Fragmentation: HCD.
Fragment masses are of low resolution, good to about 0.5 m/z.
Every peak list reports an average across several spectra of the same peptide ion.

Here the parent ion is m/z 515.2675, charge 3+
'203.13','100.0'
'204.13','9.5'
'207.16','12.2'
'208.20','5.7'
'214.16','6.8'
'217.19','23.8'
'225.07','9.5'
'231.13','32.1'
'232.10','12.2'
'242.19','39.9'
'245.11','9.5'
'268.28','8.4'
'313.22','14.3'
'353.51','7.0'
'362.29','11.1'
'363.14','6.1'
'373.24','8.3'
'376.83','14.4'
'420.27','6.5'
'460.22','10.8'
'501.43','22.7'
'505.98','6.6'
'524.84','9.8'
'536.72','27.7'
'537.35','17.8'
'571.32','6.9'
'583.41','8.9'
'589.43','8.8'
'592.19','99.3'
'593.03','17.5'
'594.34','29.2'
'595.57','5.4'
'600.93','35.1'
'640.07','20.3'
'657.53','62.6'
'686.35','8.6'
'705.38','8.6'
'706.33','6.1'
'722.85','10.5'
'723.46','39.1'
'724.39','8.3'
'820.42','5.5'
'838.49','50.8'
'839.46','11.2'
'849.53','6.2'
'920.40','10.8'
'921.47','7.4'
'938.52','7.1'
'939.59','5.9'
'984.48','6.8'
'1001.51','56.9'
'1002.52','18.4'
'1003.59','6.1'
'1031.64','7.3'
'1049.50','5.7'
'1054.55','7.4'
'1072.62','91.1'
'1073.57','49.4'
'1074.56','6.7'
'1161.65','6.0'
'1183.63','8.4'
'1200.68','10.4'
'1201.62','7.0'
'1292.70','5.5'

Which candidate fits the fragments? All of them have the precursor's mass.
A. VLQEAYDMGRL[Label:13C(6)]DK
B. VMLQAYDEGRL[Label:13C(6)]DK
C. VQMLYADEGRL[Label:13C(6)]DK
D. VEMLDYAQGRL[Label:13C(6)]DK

The answer is B. The counts of b and y ions that match are 7 for A, 15 for B, 10 for C and 5 for D.

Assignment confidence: high
Assignments:
- a2, 203.13
- b2, 231.13
- y6+++, 242.19
- y2-NH3, 245.11
- y6++, 362.29
- y8++, 501.43
- y9++, 536.72
- y4, 537.35
- y5, 594.34
- y10++, 600.93
- y11++, 657.53
- y6-H2O, 705.38
- y12++, 722.85
- y6, 723.46
- y6 iso1, 724.39
- y7-H2O, 820.42
- y7, 838.49
- y7 iso1, 839.46
- y8-NH3, 984.48
- y8, 1001.51
- y8 iso1, 1002.52
- y9-H2O, 1054.55
- y9, 1072.62
- y9 iso1, 1073.57
- y10-NH3, 1183.63
- y10, 1200.68
- y10 iso1, 1201.62